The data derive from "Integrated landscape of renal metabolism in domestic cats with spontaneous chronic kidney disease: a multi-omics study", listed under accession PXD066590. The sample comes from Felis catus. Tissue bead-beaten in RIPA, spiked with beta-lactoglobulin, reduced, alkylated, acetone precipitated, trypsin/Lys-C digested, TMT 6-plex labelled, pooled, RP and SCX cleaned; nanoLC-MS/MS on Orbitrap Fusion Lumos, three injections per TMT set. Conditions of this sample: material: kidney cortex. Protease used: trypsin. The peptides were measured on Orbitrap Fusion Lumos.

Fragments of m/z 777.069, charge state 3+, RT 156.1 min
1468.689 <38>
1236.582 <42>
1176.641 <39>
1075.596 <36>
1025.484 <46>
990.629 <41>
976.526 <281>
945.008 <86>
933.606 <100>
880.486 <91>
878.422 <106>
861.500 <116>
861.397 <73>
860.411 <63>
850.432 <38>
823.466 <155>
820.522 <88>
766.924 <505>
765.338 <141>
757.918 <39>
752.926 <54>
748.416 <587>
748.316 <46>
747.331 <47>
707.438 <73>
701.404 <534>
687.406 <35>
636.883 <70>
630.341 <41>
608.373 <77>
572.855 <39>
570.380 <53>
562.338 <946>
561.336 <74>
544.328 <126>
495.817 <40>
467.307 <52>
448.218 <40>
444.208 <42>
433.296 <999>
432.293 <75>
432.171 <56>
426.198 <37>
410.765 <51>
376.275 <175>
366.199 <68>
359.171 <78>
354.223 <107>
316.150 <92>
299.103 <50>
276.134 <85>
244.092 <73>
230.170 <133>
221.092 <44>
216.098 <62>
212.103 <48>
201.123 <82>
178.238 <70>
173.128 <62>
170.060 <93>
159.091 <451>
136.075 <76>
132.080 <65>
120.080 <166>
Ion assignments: y1 (376.275) | y2 (433.296) | y3 (562.338) | y4 (748.416) | y5 (861.500) | y6 (976.526) | y7 (1075.596) | y8 (1176.641) | b2 (221.092) | b4 (448.218) | b7 (765.338) | b8 (878.422) | b9 (1025.484) | b13 (1468.689) | y3-H2O (544.328) | y4-NH3++ (366.199) | b7-H2O (747.331) | b7-NH3 (748.316) | b8-H2O (860.411) | b8-NH3 (861.397) | b11-H2O (1236.582) | a8 (850.432) | int. TV-CO (173.128) | int. TV (201.123) | int. NT (216.098) | int. FQ (276.134) | int. TVD (316.150) | int. NTTD (432.171) | int. QTVD (444.208) | imm. F (120.080) | imm. Y (136.075) | imm. W (159.091) | intact tag (230.170)
Top hit: YGINTTDIFQTVDLWEGK[TMT6plex]
Certainty: almost certain, 99%
Other candidates: none found
Modifications: a TMT 6/10/11-plex tag on K18 | Elemental formula: C104[13C]4H162N23[15N]O33 | Intensity explained: 64% | Bond coverage: 13 of 17 | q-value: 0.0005 | Source protein: Transgelin (TAGLN2, A0ABI7XMM5) | Position in protein: 171-188 | Protein's organism: Felis catus | Observed mass: 2328.185 Da | Order not shown by the fragments: Y1-G2, I3-N4, T5-D7